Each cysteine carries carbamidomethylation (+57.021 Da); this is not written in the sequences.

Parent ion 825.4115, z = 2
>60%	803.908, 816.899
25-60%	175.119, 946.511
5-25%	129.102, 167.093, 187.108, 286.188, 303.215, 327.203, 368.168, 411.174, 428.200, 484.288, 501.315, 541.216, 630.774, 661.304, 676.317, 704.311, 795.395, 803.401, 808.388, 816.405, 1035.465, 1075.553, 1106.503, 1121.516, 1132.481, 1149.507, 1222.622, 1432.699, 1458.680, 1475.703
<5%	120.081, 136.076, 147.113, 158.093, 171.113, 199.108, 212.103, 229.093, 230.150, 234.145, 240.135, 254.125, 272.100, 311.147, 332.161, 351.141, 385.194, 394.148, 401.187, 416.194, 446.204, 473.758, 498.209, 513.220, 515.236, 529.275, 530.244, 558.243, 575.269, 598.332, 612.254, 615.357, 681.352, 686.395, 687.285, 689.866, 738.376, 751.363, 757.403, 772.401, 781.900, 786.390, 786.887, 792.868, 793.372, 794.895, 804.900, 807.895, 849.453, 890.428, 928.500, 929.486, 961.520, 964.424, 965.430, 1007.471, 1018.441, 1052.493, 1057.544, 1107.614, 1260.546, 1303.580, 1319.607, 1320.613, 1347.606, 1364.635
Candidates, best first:
* [Carbamyl]-GGNRFEPYANPTKR (0.99)
Chemical formula: C71H108N24O22
Calculated mass: 1648.8070 Da
Precursor mass error: +0.9 ppm
Bonds covered: 10 of 13
From protein: Heterogeneous nuclear ribonucleoprotein M (HNRNPM, P52272)
Location: 57-70
Taxon: Homo sapiens
Measured neutral mass: 1648.808 Da
Stretches of unproven order: G1-N3, P11-T12
Ions assigned: 816.899 (parent-NH3^2), 946.511 (y8), 175.119 (y1), 704.311 (b6), 1149.507 (b10), 1475.703 (b13), 1222.622 (y10), 1075.553 (y9), 501.315 (y4), 484.288 (y4-NH3), 428.200 (b4), 816.405 (parent-H2O^2), 1035.465 (b9), 676.317 (a6), 327.203 (int(PTK)), 411.174 (b4-NH3), 303.215 (y2), 286.188 (y2-NH3), 1458.680 (b13-NH3), 1132.481 (b10-NH3), 1121.516 (a10), 686.395 (y6), 929.486 (y8-NH3), 1347.606 (b12), 558.243 (b5-NH3), 598.332 (y5-NH3), 687.285 (b6-NH3), 199.108 (int(PT)), 615.357 (y5), 473.758 (y8^2), 849.453 (y7), 1057.544 (y9-H2O), 738.376 (y12-NH3^2), 965.430 (b8+i), 964.424 (b8), 446.204 (int(PYAN)), 681.352 (y11-NH3^2), 212.103 (int(NP)), 158.093 (y1-NH3), 1007.471 (a9), 1018.441 (b9-NH3), 120.081 (Imm-F), 136.076 (Imm-Y), 575.269 (b5), 529.275 (y9-H2O^2), 272.100 (b3), 332.161 (int(PYA)), 689.866 (y11^2), 230.150 (int(TK)), 928.500 (y8-H2O), 171.113 (int(PT-CO)), 1320.613 (a12+i), 1319.607 (a12), 401.187 (b7^2)

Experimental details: The material is from Homo sapiens. The enzyme used for digestion was trypsin. MS2 fragmentation method: HCD.